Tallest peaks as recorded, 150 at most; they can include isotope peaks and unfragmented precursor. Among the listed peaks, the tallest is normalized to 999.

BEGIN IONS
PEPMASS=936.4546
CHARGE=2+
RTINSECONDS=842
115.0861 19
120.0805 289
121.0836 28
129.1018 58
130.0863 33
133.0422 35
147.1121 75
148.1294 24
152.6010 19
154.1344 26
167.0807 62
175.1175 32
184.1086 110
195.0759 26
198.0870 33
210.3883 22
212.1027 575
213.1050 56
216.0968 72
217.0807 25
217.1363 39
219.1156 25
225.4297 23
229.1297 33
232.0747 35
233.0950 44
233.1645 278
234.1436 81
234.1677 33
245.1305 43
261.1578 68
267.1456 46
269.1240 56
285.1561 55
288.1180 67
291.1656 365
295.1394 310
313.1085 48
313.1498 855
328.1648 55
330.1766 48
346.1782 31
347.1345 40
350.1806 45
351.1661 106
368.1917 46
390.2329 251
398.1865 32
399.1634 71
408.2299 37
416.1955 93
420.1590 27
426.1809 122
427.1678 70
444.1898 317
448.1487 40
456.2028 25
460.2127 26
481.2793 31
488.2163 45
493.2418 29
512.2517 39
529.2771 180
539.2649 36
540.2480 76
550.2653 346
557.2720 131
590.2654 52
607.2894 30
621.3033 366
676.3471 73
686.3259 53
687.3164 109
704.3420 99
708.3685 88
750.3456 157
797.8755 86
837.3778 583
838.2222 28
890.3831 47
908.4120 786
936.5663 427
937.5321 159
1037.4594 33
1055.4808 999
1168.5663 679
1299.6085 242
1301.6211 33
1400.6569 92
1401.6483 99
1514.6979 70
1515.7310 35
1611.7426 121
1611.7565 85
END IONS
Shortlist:
* LFPNTMLFASEAC[Carbamidomethyl]VGSK 99%
Modified residues: carbamidomethylation on C13
Calculated monoisotopic mass: 1870.8957 Da
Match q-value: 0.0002
Measured neutral mass: 1870.895 Da
Annotated peaks:
mz,ion
147.1121,y1+ +K
234.1436,y2+ +S
291.1656,y3+ +G
390.2329,y4+ +V
550.2653,y5+ +C[Carbamidomethyl]
621.3033,y6+ +A
750.3456,y7+ +E
837.3778,y8+ +S
908.4120,y9+ +A
1055.4808,y10+ +F
1168.5663,y11+ +L
1299.6085,y12+ +M
1400.6569,y13+ +T
1514.6979,y14+ +N
1611.7565,y15+ +P
261.1578,b2+ +LF
704.3420,b6+
129.1018,y1-H2O+
130.0863,y1-NH3+
1037.4594,y10-H2O+
686.3259,b6-H2O+
687.3164,b6-NH3+
233.1645,a2+
676.3471,a6+
184.1086,internal PN-CO
198.0870,internal NT-H2O
212.1027,internal PN
216.0968,internal NT
217.0807,internal SE
232.0747,internal AC[Carbamidomethyl]
233.0950,internal TM
245.1305,internal FP
288.1180,internal ASE
295.1394,internal PNT-H2O
313.1498,internal PNT
346.1782,internal TML
444.1898,internal PNTM
448.1487,internal SEAC[Carbamidomethyl]
557.2720,internal PNTML
120.0805,immonium F
133.0422,immonium C(cam)
121.0836,immonium F M+1
213.1050,internal PN M+1
234.1677,a2+ M+1
1401.6483,y13+ M+1

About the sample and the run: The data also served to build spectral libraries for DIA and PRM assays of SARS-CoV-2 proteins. Digested with trypsin. The experiment used Orbitrap Fusion Lumos as its mass spectrometer.